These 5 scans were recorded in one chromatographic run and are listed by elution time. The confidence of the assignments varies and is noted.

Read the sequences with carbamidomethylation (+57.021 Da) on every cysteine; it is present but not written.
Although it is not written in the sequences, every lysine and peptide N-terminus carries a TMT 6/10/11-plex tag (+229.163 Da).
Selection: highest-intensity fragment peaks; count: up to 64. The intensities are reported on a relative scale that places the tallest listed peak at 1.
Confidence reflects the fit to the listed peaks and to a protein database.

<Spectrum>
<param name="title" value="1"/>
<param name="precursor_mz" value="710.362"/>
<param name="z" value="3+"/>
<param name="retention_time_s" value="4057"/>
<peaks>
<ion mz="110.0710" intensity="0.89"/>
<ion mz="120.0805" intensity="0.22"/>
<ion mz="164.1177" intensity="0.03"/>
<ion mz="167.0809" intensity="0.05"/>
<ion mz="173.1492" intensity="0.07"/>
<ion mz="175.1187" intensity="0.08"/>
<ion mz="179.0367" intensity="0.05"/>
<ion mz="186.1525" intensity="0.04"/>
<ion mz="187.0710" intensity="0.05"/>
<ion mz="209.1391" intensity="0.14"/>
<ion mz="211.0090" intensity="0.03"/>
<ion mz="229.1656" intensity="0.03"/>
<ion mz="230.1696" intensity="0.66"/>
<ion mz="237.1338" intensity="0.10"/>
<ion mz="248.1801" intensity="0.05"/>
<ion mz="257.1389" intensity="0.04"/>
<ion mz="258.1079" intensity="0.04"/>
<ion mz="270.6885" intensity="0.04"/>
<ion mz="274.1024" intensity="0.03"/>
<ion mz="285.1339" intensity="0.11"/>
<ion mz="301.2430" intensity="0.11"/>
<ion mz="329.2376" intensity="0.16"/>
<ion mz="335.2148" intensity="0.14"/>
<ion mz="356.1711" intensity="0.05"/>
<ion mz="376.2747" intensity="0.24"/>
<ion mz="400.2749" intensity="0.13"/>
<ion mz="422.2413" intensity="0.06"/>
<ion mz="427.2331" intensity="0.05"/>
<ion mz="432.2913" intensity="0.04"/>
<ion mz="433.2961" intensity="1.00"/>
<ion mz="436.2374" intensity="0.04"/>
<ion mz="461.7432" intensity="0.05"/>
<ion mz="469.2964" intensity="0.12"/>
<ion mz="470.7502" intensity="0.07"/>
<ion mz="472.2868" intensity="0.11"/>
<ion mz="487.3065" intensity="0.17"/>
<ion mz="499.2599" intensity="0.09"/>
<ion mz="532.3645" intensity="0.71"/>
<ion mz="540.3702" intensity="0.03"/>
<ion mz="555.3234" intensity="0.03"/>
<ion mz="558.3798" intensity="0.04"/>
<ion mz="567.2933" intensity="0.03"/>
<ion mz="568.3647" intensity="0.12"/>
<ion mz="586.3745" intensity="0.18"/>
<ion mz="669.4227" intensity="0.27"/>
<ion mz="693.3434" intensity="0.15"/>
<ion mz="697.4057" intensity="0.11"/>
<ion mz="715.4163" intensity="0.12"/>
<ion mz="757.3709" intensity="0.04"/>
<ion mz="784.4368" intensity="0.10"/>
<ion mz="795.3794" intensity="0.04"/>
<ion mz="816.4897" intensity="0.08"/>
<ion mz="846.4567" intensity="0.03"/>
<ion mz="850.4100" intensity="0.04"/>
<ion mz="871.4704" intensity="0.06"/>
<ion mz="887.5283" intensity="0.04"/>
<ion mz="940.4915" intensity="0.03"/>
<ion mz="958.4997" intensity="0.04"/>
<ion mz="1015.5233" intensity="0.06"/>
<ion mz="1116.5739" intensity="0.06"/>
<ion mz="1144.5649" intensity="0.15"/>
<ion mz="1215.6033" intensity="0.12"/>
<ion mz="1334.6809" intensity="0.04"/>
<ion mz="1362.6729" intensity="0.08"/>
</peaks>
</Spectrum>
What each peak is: [(376.2747, "y1"), (433.2961, "y2"), (532.3645, "y3"), (669.4227, "y4"), (335.2148, "y4++"), (816.4897, "y5"), (887.5283, "y6"), (329.2376, "b1"), (400.2749, "b2"), (487.3065, "b3"), (586.3745, "b4"), (715.4163, "b5"), (469.2964, "b3-H2O"), (568.3647, "b4-H2O"), (697.4057, "b5-H2O"), (784.4368, "b6-H3PO4"), (871.4704, "b7-H3PO4"), (958.4997, "b8-H3PO4"), (1015.5233, "b9-H3PO4"), (1144.5649, "b10-H3PO4"), (1215.6033, "b11-H3PO4"), (1362.6729, "b12-H3PO4"), (301.2430, "a1"), (558.3798, "a4"), (187.0710, "int(GE)"), (209.1391, "int(HV-CO)"), (237.1338, "int(HV)"), (257.1389, "int(FH-CO)"), (258.1079, "int(GEA)"), (274.1024, "int(SGE)"), (285.1339, "int(FH)"), (356.1711, "int(AFH)"), (110.0710, "Imm-H"), (120.0805, "Imm-F"), (230.1696, "whole tag")]
Peptide call: VASVES[Phospho]SSGEAFHVGK [medium, 75%]; VASVESS[Phospho]SGEAFHVGK [very low, 20%]
Positional isomers that this scan does not fully resolve.

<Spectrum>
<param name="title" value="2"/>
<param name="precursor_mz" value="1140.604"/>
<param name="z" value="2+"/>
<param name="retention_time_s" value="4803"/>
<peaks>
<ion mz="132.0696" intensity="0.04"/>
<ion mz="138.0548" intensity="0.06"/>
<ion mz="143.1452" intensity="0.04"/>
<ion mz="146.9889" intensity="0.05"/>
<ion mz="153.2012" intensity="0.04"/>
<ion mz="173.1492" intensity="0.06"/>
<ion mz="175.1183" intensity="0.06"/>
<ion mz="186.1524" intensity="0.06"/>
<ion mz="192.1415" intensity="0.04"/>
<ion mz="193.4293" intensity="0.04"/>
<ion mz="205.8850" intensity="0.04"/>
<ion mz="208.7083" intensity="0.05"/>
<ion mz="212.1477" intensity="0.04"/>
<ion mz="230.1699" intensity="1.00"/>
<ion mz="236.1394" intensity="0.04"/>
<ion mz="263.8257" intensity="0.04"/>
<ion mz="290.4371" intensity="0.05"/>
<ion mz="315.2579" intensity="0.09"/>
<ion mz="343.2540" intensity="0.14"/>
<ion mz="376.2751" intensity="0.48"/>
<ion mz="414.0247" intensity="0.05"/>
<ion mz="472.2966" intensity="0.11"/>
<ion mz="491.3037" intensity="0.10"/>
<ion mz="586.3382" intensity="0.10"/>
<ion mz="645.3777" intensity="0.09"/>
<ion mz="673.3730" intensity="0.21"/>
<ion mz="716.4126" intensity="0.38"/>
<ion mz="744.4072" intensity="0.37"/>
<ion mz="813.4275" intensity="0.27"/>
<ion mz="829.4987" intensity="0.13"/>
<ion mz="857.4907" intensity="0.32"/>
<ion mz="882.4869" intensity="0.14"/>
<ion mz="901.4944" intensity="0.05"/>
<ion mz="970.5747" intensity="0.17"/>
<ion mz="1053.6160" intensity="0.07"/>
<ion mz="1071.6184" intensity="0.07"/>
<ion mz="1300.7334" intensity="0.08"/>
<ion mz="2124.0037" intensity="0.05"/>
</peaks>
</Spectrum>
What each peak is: [(376.2751, "y1"), (491.3037, "y2"), (716.4126, "y4"), (343.2540, "b1"), (472.2966, "b2"), (586.3382, "b3"), (673.3730, "b4"), (744.4072, "b5"), (857.4907, "b6"), (970.5747, "b7"), (1071.6184, "b8"), (882.4869, "y6-H3PO4"), (1053.6160, "b8-H2O"), (315.2579, "a1"), (645.3777, "a4"), (829.4987, "a6"), (230.1699, "whole tag")]
Peptide call: LENSALLTVEPS[Phospho]PQDK isolated at M+1 [high, 99%]
Elemental formula: C91[13C]8H166N21[15N]2O35P
Matched intensity: 76%
Bond coverage: 11 of 15

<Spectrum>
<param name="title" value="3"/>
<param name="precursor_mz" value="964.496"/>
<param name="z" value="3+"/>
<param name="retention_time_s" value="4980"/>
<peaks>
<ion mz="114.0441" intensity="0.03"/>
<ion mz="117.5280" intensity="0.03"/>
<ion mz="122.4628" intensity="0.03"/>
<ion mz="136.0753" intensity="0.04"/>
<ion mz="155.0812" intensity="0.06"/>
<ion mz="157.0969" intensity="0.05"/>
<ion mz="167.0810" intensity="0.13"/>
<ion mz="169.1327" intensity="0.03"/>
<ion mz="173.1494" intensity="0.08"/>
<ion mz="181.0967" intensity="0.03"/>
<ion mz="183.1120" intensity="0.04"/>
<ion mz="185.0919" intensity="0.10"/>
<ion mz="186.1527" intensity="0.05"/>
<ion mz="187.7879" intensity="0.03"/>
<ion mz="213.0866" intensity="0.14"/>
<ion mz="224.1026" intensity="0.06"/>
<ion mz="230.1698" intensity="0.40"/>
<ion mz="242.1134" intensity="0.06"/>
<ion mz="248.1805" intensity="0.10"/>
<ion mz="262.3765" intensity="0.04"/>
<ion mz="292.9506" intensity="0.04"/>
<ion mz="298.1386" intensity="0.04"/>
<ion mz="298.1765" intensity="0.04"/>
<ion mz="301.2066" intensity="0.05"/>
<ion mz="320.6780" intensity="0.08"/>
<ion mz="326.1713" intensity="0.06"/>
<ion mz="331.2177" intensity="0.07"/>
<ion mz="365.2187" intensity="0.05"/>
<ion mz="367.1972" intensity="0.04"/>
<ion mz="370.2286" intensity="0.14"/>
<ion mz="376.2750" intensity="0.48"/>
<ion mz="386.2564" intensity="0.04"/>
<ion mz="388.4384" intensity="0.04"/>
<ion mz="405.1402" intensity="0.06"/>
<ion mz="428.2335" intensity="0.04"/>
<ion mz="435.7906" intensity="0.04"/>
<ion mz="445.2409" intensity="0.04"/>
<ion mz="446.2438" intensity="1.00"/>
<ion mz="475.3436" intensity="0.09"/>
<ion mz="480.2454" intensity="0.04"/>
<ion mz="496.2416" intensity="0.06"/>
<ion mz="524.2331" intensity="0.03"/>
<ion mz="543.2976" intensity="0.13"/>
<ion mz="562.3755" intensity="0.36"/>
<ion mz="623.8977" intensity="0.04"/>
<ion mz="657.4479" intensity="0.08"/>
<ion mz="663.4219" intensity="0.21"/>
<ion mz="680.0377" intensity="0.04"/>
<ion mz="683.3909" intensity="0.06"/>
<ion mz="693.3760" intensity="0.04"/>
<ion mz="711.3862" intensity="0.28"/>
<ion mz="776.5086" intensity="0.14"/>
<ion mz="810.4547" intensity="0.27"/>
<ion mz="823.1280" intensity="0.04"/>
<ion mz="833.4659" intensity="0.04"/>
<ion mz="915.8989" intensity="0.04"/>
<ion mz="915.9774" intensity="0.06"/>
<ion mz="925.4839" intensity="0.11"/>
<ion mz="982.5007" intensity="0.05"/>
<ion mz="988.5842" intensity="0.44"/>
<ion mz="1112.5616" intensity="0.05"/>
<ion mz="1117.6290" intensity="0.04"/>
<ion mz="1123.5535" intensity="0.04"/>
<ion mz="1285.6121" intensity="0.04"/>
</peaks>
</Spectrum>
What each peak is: [(376.2750, "y1"), (475.3436, "y2"), (562.3755, "y3"), (663.4219, "y4"), (776.5086, "y5"), (988.5842, "y7"), (1117.6290, "y8"), (331.2177, "b1"), (446.2438, "b2"), (543.2976, "b3"), (711.3862, "b5"), (810.4547, "b6"), (925.4839, "b7"), (982.5007, "b8"), (428.2335, "b2-H2O"), (693.3760, "b5-H2O"), (683.3909, "a5"), (155.0812, "int(GP)"), (157.0969, "int(PS-CO)"), (167.0810, "int(PS-H2O)"), (185.0919, "int(PS)"), (213.0866, "int(DP)"), (224.1026, "int(GPS-H2O)"), (242.1134, "int(GPS)"), (298.1765, "int(PSI)"), (326.1713, "int(PDL)"), (365.2187, "int(PPAV)"), (480.2454, "int(PPAVN[Deamidated])"), (230.1698, "whole tag")]
Peptide call: TDPPAVN[Deamidated]GAS[Phospho]LGPSISEPDLTSVK [fairly high, 90%]
Elemental formula: C117[13C]8H206N27[15N]2O46P
Matched intensity: 75%
Bond coverage: 14 of 23

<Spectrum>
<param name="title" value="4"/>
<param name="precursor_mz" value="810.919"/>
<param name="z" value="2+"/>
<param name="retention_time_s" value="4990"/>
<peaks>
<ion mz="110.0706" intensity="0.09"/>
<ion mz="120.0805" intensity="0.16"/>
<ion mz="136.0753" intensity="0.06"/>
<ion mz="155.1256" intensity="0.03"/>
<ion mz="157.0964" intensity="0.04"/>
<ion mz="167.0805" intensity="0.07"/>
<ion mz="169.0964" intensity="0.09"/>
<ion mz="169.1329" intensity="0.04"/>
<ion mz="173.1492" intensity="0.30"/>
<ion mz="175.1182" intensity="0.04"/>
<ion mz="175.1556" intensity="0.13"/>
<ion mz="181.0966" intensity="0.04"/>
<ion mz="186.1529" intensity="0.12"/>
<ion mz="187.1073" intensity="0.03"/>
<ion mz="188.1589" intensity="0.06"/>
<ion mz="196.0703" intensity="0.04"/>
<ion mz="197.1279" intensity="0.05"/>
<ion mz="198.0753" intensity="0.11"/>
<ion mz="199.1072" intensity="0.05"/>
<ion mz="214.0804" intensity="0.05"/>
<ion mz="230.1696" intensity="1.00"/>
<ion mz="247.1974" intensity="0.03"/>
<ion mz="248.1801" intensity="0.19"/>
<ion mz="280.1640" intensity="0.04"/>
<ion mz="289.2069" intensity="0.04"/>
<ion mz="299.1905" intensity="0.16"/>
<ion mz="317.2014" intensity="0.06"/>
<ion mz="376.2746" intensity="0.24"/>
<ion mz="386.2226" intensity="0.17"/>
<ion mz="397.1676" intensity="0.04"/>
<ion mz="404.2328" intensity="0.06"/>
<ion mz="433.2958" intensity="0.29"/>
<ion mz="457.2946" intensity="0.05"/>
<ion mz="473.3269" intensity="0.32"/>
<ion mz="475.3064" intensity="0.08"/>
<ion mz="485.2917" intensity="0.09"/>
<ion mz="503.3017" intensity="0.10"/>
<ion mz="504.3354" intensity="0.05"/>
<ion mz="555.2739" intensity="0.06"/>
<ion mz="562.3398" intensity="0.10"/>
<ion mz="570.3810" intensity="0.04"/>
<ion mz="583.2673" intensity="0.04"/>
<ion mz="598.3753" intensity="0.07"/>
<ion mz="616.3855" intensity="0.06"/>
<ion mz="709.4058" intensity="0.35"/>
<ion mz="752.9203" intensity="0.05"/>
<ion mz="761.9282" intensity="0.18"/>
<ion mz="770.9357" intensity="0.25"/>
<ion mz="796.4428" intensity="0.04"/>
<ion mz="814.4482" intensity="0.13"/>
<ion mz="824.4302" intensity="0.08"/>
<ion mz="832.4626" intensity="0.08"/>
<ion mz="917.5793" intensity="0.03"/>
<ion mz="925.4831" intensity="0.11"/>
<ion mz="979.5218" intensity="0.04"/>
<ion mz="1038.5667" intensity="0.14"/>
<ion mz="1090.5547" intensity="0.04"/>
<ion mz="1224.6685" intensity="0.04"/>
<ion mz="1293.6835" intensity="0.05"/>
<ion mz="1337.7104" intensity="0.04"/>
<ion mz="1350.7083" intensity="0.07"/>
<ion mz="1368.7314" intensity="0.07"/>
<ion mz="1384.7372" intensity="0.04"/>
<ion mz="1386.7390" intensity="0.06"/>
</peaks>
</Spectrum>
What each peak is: [(376.2746, "y1"), (433.2958, "y2"), (562.3398, "y3"), (709.4058, "y4"), (824.4302, "y5"), (925.4831, "y6"), (1038.5667, "y7"), (1224.6685, "y9"), (397.1676, "b1"), (583.2673, "b3"), (386.2226, "b2-H3PO4"), (485.2917, "b3-H3PO4"), (598.3753, "b4-H3PO4"), (814.4482, "b6-H3PO4"), (1090.5547, "b8-H3PO4"), (555.2739, "a3"), (761.9282, "p-H3PO4++"), (120.0805, "Imm-F"), (230.1696, "whole tag")]
Peptide call: S[Phospho]SVLTDFEGK [fairly high, 95%]
Elemental formula: C63[13C]8H116N13[15N]2O25P
Matched intensity: 49%
Bond coverage: 8 of 9

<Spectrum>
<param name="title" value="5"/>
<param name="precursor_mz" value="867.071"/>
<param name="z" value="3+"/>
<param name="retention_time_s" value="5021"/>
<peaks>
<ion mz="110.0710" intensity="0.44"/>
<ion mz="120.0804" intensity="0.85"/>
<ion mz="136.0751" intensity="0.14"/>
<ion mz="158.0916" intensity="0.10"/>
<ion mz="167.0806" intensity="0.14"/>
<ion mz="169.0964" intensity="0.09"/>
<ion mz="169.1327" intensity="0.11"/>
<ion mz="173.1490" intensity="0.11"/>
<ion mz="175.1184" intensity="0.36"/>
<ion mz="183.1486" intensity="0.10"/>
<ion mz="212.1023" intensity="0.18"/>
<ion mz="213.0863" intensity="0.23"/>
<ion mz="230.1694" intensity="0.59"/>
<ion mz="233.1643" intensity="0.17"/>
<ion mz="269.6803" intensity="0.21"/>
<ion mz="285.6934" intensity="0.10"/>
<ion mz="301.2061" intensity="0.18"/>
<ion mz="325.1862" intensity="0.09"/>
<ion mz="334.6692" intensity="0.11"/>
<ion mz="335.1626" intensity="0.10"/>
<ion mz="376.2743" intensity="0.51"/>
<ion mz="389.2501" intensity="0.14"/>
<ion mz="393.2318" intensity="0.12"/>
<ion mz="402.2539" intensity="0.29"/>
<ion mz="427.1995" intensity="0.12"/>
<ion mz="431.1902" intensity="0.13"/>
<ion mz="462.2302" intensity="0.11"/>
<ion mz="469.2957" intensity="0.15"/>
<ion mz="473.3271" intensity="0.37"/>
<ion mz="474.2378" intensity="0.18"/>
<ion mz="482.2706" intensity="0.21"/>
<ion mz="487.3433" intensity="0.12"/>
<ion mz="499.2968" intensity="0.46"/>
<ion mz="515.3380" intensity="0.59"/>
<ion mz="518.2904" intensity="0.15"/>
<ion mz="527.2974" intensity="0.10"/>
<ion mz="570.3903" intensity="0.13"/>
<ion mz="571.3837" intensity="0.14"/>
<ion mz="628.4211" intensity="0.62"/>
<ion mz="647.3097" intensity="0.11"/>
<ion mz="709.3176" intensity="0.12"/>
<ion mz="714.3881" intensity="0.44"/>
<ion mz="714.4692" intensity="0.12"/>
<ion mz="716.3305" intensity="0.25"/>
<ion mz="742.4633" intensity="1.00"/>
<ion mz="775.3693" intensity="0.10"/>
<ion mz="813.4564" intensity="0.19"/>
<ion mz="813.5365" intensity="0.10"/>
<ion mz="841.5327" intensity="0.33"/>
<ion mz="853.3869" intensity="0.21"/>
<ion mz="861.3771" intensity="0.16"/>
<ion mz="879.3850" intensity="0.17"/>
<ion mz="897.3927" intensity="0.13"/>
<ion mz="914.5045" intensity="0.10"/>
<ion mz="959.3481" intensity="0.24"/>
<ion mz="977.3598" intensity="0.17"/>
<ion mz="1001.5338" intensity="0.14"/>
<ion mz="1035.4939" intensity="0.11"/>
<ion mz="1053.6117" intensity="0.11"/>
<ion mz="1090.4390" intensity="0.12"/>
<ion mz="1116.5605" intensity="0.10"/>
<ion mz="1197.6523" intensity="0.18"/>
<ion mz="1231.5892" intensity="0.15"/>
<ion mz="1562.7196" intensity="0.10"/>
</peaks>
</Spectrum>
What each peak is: [(175.1184, "y1"), (499.2968, "y4"), (714.3881, "y6"), (813.4564, "y7"), (914.5045, "y8"), (1001.5338, "y9"), (1116.5605, "y10"), (1231.5892, "y11"), (393.2318, "b1"), (158.0916, "y1-NH3"), (482.2706, "y4-NH3"), (709.3176, "b4-H3PO4"), (897.3927, "b6-H3PO4"), (977.3598, "b6-H2O"), (1090.4390, "b7-H2O"), (325.1862, "int(PNL)"), (120.0804, "Imm-F"), (136.0751, "Imm-Y"), (230.1694, "whole tag")]
Peptide call: YS[Phospho]SCSTIFLDDSTVSQPNLR [low, 45%]; YSS[Phospho]CSTIFLDDSTVSQPNLR [low, 40%]; YSSCS[Phospho]TIFLDDSTVSQPNLR [very low, 15%]
Positional isomers that this scan does not fully resolve.

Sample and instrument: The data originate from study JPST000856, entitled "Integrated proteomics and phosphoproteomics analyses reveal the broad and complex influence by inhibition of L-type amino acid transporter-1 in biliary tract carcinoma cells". Taxonomy: Homo sapiens. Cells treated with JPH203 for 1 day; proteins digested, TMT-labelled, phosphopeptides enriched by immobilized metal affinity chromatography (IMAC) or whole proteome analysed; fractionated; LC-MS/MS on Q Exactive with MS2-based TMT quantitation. Sample conditions: strain: HuCCT1; material: biliary tract cancer cells; extract: IMAC phosphopeptide enrichment. Protease used: trypsin. Analysis was carried out on Q Exactive.